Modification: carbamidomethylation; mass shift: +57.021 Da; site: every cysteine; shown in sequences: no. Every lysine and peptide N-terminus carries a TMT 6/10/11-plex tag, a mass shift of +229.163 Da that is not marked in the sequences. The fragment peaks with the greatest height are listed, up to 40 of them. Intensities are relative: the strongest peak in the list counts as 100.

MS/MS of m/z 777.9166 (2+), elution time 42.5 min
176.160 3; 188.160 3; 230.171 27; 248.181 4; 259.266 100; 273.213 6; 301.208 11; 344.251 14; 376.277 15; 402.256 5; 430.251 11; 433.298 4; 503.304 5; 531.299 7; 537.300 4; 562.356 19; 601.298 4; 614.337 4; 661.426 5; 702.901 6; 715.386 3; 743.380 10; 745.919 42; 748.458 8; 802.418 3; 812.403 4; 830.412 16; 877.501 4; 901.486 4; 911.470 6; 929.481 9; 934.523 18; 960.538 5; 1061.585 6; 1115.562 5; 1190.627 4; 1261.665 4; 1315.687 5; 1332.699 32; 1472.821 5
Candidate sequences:
* AETM(ox)ESVWK, probability 99%
Mods: oxidation on M4 | Molecular formula: C63[13C]8H113N13[15N]2O21S | Cleavages seen: 8 of 8 | Stretches of unproven order: none
Annotated peaks:
mz,ion
230.171,tag ion
273.213,a1
301.208,b1
376.277,y1
402.256,a2
430.251,b2
503.304,a3
531.299,b3
562.356,y2
614.337,b4-64
661.426,y3
743.380,b5-64
745.919,precursor-64^2
748.458,y4
830.412,b6-64
877.501,y5
929.481,b7-64
960.538,y6-64
1061.585,y7-64
1115.562,b8-64
1190.627,y8-64

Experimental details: The origin of the sample is Bacillus subtilis PY79. Spores lysed in 8 M urea, reduced with TCEP, alkylated with chloroacetamide, digested with LysC and trypsin, C18 desalted, TMT10plex labelled, high-pH reversed-phase fractionated into 8 fractions; nano-UPLC C18 with Orbitrap Fusion Lumos HCD data-dependent acquisition. The sample: strain: PY79; material: mature spores; extract: high pH reversed-phase peptide fraction; fraction: 4. Proteins were proteolysed with trypsin.